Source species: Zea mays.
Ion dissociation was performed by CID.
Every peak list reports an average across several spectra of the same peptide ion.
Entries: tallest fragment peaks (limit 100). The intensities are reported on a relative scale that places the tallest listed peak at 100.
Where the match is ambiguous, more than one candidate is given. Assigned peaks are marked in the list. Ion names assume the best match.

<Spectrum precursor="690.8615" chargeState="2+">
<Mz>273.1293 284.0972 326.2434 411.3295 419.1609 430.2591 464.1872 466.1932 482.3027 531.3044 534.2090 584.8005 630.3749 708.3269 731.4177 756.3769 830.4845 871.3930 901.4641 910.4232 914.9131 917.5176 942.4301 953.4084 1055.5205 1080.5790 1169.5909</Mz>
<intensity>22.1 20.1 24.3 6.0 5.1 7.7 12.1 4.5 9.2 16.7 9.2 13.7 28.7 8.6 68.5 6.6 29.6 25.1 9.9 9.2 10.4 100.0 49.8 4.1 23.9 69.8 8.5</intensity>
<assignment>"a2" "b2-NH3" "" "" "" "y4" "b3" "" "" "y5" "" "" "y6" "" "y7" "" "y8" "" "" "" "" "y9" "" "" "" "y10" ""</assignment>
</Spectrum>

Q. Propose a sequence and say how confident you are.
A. NWYSVTVTSPVK
Match probability: 99%
Other candidates: none

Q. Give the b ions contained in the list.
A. b3.

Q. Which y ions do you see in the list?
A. y4, y5, y6, y7, y8, y9 and y10.

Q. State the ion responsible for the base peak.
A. The ion y9 accounts for m/z 917.5176: the last 9 residues (SVTVTSPVK), charge 1+.